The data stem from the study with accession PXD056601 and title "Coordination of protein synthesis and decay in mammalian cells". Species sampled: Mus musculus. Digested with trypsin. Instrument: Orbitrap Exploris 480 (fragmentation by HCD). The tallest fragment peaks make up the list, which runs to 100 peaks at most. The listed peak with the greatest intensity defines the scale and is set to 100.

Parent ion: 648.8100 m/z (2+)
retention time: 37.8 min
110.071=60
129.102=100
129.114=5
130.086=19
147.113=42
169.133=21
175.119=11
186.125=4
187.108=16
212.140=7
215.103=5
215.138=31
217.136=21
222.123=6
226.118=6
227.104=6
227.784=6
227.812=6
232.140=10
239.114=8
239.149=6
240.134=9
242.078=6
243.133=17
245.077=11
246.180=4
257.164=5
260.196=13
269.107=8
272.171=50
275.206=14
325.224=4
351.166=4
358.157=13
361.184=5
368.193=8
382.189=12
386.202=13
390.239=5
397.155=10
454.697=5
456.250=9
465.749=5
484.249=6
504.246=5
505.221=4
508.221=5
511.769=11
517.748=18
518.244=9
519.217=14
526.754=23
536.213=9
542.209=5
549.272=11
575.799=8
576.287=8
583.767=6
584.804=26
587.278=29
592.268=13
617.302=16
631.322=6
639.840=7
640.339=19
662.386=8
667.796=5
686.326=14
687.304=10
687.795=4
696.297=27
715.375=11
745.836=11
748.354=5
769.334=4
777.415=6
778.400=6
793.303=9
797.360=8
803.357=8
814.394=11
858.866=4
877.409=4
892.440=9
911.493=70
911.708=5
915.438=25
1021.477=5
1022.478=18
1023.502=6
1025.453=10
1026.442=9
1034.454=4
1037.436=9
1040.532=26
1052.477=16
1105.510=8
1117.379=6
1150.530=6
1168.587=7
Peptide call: IMHTQHC(+57.02)EIK - 99%
Formula: C54H89N17O16S2 | Calculated monoisotopic mass: 1295.6115 Da | Cleavages seen: 9 of 9 | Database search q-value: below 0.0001 | Organism: Mus musculus | Precursor neutral mass: 1295.605 Da | Order not fixed by the main ion series: none
Peaks accounted for: 110.07 = H immonium, 129.10 = y1-H2O, 130.09 = y1-NH3, 147.11 = y1, 217.14 = a2, 260.20 = y2, 382.19 = b3, 454.70 = b7++, 517.75 = y8-H2O++, 518.24 = y8-NH3++, 519.22 = b8++, 526.75 = y8++, 549.27 = y4, 583.77 = y9-NH3++, 592.27 = y9++, 686.33 = y5, 748.35 = b6, 797.36 = y6-NH3, 814.39 = y6, 915.44 = y7, 1037.44 = b8, 1052.48 = y8, 1150.53 = b9